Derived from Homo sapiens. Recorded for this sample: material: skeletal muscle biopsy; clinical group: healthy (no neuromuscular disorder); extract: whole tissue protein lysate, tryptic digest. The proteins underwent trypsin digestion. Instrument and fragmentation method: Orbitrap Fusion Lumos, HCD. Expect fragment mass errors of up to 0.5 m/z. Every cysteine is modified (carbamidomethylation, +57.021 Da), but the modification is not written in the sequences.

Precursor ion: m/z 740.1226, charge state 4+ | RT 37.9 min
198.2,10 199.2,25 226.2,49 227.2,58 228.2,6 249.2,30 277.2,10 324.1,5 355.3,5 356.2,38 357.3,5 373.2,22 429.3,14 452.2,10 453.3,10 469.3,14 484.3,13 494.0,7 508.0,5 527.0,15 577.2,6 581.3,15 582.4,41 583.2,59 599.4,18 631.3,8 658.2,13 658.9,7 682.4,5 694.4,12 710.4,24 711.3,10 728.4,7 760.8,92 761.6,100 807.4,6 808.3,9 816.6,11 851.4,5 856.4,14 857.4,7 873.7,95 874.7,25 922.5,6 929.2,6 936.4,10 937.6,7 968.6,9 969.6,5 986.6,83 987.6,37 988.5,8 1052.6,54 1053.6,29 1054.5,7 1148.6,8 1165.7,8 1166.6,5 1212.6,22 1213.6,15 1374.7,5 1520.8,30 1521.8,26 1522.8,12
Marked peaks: 373.2 = y3 | 599.4 = y5 | 728.4 = y6 | 856.4 = y7 | 1052.6 = y9 | 527.0 = y9++ | 1165.7 = y10 | 1520.8 = y13 | 760.8 = y13++ | 508.0 = y13+++ | 873.7 = y15++ | 658.2 = y17+++ | 277.2 = b2 | 631.3 = b5 | 429.3 = b7++ | 494.0 = b8++ | 1212.6 = b10 | 355.3 = y3-H2O | 356.2 = y3-NH3 | 581.3 = y5-H2O | 1148.6 = y10-NH3 | 929.2 = y16-H2O++ | 968.6 = b8-H2O | 249.2 = a2 | 484.3 = b4-H2O or y4-H2O | 710.4 = y6-H2O or b12-H2O++ | 986.6 = y17++ or b8 | 357.3 = y3-NH3 13C | 1053.6 = y9 13C | 1166.6 = y10 13C | 1213.6 = b10 13C | 1521.8 = y13 13C
Rank 1: YIKPEEPEPEPQPEEIPVKEPEPEK
P(correct): 99%
Other candidates: none
Monoisotopic mass: 2956.4594 Da | Precursor error: +0.7 ppm | Intensity explained: 56% | Backbone bonds with an ion: 12 of 24 | Protein: Isoform 12 of Titin (TTN, Q8WZ42-12) | Organism: Homo sapiens | Observed mass: 2956.461 Da